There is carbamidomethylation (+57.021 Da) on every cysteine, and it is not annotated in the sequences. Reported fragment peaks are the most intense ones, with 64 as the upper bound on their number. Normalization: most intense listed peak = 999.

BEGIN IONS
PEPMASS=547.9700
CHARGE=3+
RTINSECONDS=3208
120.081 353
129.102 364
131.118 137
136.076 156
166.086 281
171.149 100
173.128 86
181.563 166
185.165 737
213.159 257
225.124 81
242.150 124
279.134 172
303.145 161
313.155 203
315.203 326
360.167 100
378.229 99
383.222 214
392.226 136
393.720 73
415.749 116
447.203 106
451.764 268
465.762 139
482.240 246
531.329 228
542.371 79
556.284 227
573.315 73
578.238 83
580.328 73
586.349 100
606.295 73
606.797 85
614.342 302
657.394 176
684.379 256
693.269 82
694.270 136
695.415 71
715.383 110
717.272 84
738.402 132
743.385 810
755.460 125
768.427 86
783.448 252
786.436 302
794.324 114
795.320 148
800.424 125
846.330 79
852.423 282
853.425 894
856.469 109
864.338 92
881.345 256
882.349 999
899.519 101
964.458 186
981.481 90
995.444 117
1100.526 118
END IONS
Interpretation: RWLSAEIEDVKPAK - 90%
PTMs: none | Formula: C74H120N20O22 | Share of listed intensity explained: 22% | Bond coverage: 6 of 13 | From protein: NADH dehydrogenase [ubiquinone] 1 alpha subcomplex subunit 9, mitochondrial (NDUFA9, Q16795) | Position in protein: 360-373 | Measured neutral mass: 1640.888 Da | Specificity: one end was not made by the enzyme
Peak identities: 129.102 = y1-H2O | 315.203 = y3 | 393.720 = y7^2+ | 542.371 = y5 | 586.349 = a5 | 614.342 = b5 | 657.394 = y6 | 743.385 = b6 | 768.427 = y7-H2O | 786.436 = y7 | 856.469 = b7 | 899.519 = y8

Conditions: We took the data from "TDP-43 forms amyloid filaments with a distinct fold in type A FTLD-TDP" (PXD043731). The sample was obtained from Homo sapiens. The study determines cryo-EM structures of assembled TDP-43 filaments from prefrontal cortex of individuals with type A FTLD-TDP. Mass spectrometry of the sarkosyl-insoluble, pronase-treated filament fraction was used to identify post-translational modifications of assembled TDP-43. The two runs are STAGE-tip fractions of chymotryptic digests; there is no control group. Proteolysis: chymotrypsin. Data were collected with HCD fragmentation on Orbitrap Eclipse.